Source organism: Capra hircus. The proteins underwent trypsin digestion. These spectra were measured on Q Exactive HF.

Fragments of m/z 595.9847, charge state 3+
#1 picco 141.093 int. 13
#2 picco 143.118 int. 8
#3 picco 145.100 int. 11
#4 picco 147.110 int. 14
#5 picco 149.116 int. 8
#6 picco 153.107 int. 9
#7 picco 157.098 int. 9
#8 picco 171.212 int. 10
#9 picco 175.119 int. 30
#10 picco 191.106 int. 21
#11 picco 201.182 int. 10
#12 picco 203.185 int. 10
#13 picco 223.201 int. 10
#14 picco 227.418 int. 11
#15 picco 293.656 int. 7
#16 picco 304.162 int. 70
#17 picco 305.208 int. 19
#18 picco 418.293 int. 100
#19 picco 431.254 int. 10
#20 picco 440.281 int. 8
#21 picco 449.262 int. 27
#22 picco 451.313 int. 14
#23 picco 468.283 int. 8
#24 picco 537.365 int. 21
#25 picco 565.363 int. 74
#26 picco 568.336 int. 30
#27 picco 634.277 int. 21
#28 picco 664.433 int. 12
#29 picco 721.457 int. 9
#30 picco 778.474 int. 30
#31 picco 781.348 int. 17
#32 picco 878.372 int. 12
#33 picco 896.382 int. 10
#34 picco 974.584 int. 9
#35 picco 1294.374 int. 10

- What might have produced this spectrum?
    [iTRAQ8plex]-LFVGGLNFNTDER - 0.99

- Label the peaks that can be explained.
  157.098: internal-VG, 175.119: y1, 304.162: y2, 418.293: b1, 537.365: a2, 565.363: b2, 634.277: y5, 664.433: b3, 721.457: b4, 778.474: b5, 781.348: y6, 878.372: y7-NH3

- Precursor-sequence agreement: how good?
  The error is -2.3 ppm relative to the theoretical m/z of 595.9861.

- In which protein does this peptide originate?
  RNA-binding protein 3 (RBM3, W8E7I1), residues 8 to 20 (not unique: other genes encoding it, 1).